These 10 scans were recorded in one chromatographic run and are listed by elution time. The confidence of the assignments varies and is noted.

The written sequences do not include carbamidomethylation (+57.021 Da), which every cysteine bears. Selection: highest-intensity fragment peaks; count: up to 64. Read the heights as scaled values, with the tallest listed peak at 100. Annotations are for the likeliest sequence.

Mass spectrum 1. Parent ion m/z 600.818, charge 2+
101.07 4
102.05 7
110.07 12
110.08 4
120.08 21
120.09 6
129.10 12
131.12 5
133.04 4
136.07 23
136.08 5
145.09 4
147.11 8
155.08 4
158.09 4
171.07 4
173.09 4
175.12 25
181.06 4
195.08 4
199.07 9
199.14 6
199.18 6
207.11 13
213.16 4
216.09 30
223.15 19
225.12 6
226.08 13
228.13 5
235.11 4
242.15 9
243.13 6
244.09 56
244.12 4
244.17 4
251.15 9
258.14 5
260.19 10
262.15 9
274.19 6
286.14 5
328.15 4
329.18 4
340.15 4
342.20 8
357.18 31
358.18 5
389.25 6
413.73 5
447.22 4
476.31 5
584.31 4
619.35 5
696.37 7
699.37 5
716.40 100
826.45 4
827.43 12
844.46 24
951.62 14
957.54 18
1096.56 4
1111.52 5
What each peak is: y3 +ITR at 389.25, y5 +TE at 619.35, y6 +P at 716.40, y7 +Q at 844.46, y8 +L at 957.54, b3 +NEL at 357.18, y6-NH3 at 699.37, y7-H2O at 826.45, y7-NH3 at 827.43, y7-H2O²⁺ at 413.73, b3-NH3 at 340.15, a3 at 329.18, int(EL) at 243.13, int(PTE) at 328.15
Matches:
#1 NELQPTEITR (99%)
Chemical formula: C50H85N15O19 | Protein: Large ribosomal subunit protein mL38 (CAALFM_C203560CA, Q5AHD3) | Neutral mass: 1199.621 Da | Residues whose order the peaks leave open: N1-E2, T6-E7, I8-R10

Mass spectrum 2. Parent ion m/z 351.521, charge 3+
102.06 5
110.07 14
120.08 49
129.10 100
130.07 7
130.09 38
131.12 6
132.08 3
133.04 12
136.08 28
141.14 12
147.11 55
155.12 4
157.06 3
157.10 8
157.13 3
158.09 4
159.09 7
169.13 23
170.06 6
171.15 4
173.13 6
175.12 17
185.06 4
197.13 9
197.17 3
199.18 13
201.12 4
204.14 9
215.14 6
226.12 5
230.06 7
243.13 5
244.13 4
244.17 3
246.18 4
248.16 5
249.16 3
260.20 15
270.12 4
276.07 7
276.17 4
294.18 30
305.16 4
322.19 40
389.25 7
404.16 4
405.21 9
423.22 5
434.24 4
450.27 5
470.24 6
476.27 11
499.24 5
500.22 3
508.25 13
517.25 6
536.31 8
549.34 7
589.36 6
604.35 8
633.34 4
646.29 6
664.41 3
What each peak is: y1 +K at 147.11, y2 +F at 294.18, y3 +E at 423.22, y4 +L at 536.31, y5 +K at 664.41, y7²⁺ +CD at 470.24, b4 at 517.25, y1-H2O at 129.10, y1-NH3 at 130.09, y2-H2O at 276.17, y3-H2O at 405.21, b4-H2O at 499.24, b4-NH3 at 500.22, int(CDK) at 404.16, imm. E at 102.06, imm. F at 120.08, imm. C(cam) at 133.04
Matches:
#1 LCDKLEFK (99%)
Chemical formula: C47H77N11O14S | Protein: Mitochondrial 54S ribosomal protein YmL3 (MRPL3, Q5A798) | Neutral mass: 1051.541 Da | Residues whose order the peaks leave open: C2-D3

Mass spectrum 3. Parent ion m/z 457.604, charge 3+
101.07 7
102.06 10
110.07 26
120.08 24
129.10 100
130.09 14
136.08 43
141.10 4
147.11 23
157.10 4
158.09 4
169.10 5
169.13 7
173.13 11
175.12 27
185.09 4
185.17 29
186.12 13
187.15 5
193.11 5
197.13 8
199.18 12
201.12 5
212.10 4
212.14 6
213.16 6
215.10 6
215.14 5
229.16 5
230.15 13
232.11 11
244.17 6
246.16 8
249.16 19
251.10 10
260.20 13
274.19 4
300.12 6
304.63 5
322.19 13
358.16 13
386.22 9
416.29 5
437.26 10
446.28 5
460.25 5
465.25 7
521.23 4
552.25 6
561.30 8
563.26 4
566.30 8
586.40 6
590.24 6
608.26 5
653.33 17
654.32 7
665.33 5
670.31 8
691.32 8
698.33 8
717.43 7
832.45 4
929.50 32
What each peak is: y1 +K at 147.11, y2 +I at 260.20, y7 at 832.45, y8 +P at 929.50, y8²⁺ at 465.25, b2 +VL at 213.16, y1-H2O at 129.10, y1-NH3 at 130.09, a2 at 185.17, imm. Q at 101.07, imm. E at 102.06
Matches:
#1 VLTKPSDIQEIK (90%)
Chemical formula: C61H107N15O20 | Protein: Large ribosomal subunit protein mL53 (CAALFM_CR05150WA, A0A1D8PSW9) | Neutral mass: 1369.790 Da | Residues whose order the peaks leave open: V1-L2, T3-K4, S6-E10

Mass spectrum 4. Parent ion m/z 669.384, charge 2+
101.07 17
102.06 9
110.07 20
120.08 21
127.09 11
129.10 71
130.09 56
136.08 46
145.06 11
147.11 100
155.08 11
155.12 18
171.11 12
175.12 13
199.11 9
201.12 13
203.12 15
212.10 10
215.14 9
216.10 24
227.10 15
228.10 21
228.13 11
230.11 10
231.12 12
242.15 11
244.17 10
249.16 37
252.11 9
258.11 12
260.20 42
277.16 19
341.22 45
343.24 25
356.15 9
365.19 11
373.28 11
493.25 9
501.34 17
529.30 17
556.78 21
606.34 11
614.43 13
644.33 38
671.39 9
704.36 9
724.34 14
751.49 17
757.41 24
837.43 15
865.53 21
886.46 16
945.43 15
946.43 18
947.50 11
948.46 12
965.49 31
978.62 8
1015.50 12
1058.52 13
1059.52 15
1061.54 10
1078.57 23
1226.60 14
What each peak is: y1 +K at 147.11, y2 +I at 260.20, y3 +I at 373.28, y4 +Q at 501.34, y5 +I at 614.43, y6 +H at 751.49, y7 +N at 865.53, y8 +L at 978.62, b2 +GS at 145.06, b7 at 724.34, b8 +I at 837.43, b9 +Q at 965.49, b10 +I at 1078.57, y1-H2O at 129.10, y1-NH3 at 130.09, b3-H2O at 228.10, b9-NH3 at 948.46, b10-NH3 at 1061.54, int(LNH) at 365.19, imm. Q at 101.07, imm. H at 110.07
Matches:
#1 GSTNLNHIQIIK (99%)
Chemical formula: C58H100N18O18 | Protein: CCT-beta (CCT2, Q59YC4) | Neutral mass: 1336.753 Da | Residues whose order the peaks leave open: G1-S2, T3-N4

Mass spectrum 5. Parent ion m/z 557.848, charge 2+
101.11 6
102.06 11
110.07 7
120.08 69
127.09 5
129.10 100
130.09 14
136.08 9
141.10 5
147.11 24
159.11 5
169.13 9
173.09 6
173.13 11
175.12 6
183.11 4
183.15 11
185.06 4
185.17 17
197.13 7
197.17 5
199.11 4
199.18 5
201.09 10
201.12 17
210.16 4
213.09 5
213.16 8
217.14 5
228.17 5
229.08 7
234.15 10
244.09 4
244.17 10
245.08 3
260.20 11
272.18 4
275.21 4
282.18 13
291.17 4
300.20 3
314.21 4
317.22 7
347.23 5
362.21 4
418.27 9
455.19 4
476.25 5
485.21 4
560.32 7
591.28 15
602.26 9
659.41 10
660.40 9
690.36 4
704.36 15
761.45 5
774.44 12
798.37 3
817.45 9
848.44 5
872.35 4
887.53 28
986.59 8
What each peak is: y1 +K at 147.11, y2 +L at 260.20, y3 +G at 317.22, y4 +T at 418.27, y7 +GAL at 659.41, y8 +D at 774.44, y9 +L at 887.53, y10 +V at 986.59, b2 +KV at 228.17, y1-H2O at 129.10, y1-NH3 at 130.09, y3-NH3 at 300.20, b2-H2O at 210.16, a1 at 101.11, int(DGA) at 244.09
Matches:
#1 KVLDGALTGLK (99%)
Chemical formula: C50H91N13O15 | Protein: 1-acyl-sn-glycerol-3-phosphate acyltransferase (SLC1, Q5AEL8) | Neutral mass: 1113.681 Da | Residues whose order the peaks leave open: G5-L7

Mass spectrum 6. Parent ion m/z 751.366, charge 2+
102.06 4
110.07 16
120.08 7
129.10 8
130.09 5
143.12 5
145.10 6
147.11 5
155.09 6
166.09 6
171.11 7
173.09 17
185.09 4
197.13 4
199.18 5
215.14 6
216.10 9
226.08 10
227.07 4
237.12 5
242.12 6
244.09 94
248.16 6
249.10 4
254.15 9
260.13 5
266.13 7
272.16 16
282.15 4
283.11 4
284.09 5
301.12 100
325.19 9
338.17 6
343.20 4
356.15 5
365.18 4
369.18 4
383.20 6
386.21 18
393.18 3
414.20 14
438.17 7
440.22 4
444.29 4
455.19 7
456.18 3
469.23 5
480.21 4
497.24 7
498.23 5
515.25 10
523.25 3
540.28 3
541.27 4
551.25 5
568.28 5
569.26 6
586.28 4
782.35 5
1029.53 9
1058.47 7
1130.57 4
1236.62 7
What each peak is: y10 at 1236.62, b2 +HQ at 266.13, b2-NH3 at 249.10, imm. E at 102.06, imm. H at 110.07, imm. F at 120.08
Matches:
#1 HQFDEVLLEESR (60%)
Neutral mass: 1500.717 Da

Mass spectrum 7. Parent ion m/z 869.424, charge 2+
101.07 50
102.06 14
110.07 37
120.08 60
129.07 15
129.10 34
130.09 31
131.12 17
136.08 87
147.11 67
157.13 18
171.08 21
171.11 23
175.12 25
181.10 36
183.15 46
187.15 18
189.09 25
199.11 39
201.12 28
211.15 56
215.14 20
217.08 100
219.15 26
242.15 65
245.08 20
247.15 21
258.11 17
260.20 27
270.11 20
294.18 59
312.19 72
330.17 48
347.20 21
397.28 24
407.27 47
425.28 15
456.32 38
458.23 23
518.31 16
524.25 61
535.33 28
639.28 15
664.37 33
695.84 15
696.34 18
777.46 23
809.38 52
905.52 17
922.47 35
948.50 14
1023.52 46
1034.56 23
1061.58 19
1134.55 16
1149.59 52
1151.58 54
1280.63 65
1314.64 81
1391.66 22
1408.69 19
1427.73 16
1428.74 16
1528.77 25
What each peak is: y1 +K at 147.11, y2 +L at 260.20, y3 +F at 407.27, y4 +Q at 535.33, y5 +E at 664.37, y6 +L at 777.46, y7 +Q at 905.52, y8 +E at 1034.56, y9 +D at 1149.59, y10 +M at 1280.63, y11 +Q at 1408.69, b2 +TD at 217.08, b3 +I at 330.17, b4 +Q at 458.23, y1-H2O at 129.10, y1-NH3 at 130.09, y11-NH3 at 1391.66, y11-H2O²⁺ at 695.84, a2 at 189.09, imm. Q at 101.07, imm. E at 102.06, imm. F at 120.08, y11-H2O²⁺+i at 696.34
Matches:
#1 TDIQMDEQLEQFLK (99%)
Chemical formula: C75H120N18O27S | Protein: Uncharacterized protein (CAALFM_C112540WA, A0A1D8PFG1) | Neutral mass: 1736.833 Da | Residues whose order the peaks leave open: T1-D2
Probably mixed in: LPTIYQTLGLDYGER (2+), giving y1 at 175.12, b2 at 211.15, b3 at 312.19, b4 at 425.28, y4 at 524.25, y5 at 639.28, y7 at 809.38, y8 at 922.47, y9 at 1023.52, y10 at 1151.58, y11 at 1314.64, y12 at 1427.73, y13 at 1528.77

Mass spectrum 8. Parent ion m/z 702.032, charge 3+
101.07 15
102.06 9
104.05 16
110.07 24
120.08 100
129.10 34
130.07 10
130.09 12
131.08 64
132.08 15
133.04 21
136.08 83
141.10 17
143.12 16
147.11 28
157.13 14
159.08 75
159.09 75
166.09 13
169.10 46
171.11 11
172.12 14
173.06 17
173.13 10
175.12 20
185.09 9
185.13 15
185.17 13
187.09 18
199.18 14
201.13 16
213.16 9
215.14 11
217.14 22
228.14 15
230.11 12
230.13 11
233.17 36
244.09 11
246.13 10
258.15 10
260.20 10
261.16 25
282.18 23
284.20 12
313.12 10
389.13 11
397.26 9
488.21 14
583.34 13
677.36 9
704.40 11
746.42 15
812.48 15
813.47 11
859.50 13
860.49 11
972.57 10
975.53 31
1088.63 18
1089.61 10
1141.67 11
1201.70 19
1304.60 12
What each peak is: y1 +K at 147.11, y2 +I at 260.20, y3 +H at 397.26, y7 at 812.48, y8 +Y at 975.53, y9 +L at 1088.63, y10 +L at 1201.70, b2 +SA at 159.08, b3 +A at 230.11, y1-H2O at 129.10, y1-NH3 at 130.09, a2 at 131.08, int(TGV) at 258.15, int(DDTG) at 389.13, imm. H at 110.07, imm. Y at 136.08, imm. W at 159.09
Matches:
#1 SAAWDDTGVLLYSTLNHIK (99%)
Chemical formula: C95H146N24O30 | Protein: Coatomer subunit alpha (CAALFM_C301720CA, A0A1D8PJB0) | Neutral mass: 2103.074 Da | Residues whose order the peaks leave open: S1-A2, W4-V9, S13-N16

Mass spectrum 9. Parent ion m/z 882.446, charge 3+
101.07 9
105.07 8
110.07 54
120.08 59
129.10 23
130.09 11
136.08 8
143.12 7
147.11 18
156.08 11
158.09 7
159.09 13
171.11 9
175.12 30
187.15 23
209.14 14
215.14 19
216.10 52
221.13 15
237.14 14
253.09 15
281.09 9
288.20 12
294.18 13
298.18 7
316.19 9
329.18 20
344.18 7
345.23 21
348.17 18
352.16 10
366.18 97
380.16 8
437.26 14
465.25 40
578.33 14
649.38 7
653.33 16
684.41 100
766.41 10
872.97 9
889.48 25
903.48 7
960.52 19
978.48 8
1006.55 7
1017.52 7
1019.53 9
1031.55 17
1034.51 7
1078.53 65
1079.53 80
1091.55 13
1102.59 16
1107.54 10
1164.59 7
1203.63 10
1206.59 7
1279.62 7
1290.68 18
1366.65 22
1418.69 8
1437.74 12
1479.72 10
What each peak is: y1 +K at 147.11, y2 +F at 294.18, y6 at 653.33, y7 +L at 766.41, y8 +H at 903.48, y9 +N at 1017.52, y10 +F at 1164.59, y11 +D at 1279.62, y12 +S at 1366.65, y13 +L at 1479.72, y20²⁺ at 1034.51, b3 +IDH at 366.18, b4 +V at 465.25, b5 +I at 578.33, b6 +A at 649.38, b11 at 1019.53, y1-H2O at 129.10, y1-NH3 at 130.09, b3-H2O at 348.17, a4 at 437.26, int(DHV) at 352.16, imm. H at 110.07, imm. F at 120.08
Matches:
#1 IDHVIAGAAGNFLSDFNHLSSNAFK (99%)
Chemical formula: C119H177N33O36 | Protein: 2,4-dienoyl-CoA reductase [(3E)-enoyl-CoA-producing] (SPS20, Q59SL5) | Neutral mass: 2644.316 Da | Residues whose order the peaks leave open: I1-H3, G7-N11, S20-A23

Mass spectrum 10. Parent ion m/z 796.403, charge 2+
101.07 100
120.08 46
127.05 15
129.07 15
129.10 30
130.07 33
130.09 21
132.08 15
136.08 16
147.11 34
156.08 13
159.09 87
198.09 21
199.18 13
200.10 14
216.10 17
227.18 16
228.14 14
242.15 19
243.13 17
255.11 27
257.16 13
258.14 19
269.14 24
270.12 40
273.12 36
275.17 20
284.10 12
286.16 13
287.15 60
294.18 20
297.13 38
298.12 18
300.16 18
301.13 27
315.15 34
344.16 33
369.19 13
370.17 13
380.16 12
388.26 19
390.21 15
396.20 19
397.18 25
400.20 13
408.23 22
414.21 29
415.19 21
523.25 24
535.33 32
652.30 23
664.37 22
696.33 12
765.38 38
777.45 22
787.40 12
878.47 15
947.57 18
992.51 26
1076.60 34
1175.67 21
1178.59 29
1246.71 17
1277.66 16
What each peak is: y1 +K at 147.11, y2 +F at 294.18, y3 +N at 408.23, y4 +D at 523.25, y5 +E at 652.30, y6 +L at 765.38, y7 +I at 878.47, y8 +N at 992.51, y9 +W at 1178.59, y10 +V at 1277.66, b2 +QW at 315.15, b3 +V at 414.21, y1-H2O at 129.10, y1-NH3 at 130.09, b2-H2O at 297.13, b2-NH3 at 298.12, b3-H2O at 396.20, b3-NH3 at 397.18, b5-H2O at 696.33, a1 at 101.07, a2 at 287.15, precursor-H2O²⁺ at 787.40, int(IL-CO) at 199.18, int(IL) at 227.18, int(NI) at 228.14, int(LE) at 243.13, int(WV) at 286.16, int(WN) at 301.13, int(VWN) at 400.20, imm. F at 120.08, imm. W at 159.09
Matches:
#1 QWVWNILEDNFK (99%)
Chemical formula: C76H106N18O20 | Protein: 2-oxoglutarate dehydrogenase, mitochondrial (KGD1, A0A1D8PJ26) | Neutral mass: 1590.791 Da | Residues whose order the peaks leave open: Q1-W2
Probably mixed in: GSQAAVEAVIEFLQK (2+), giving b3 at 273.12, y2 at 275.17, b4 at 344.16, y3 at 388.26, b5 at 415.19, y4 at 535.33, y5 at 664.37, y6 at 777.45, y8 at 947.57, y9 at 1076.60, y10 at 1175.67, y11 at 1246.71

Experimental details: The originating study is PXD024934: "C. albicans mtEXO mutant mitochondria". The sample was prepared from Candida albicans. Recorded for this sample: material: isolated mitochondria; extract: FASP trypsin digest. Digest: trypsin. Recorded with HCD fragmentation (instrument: LTQ Orbitrap Elite).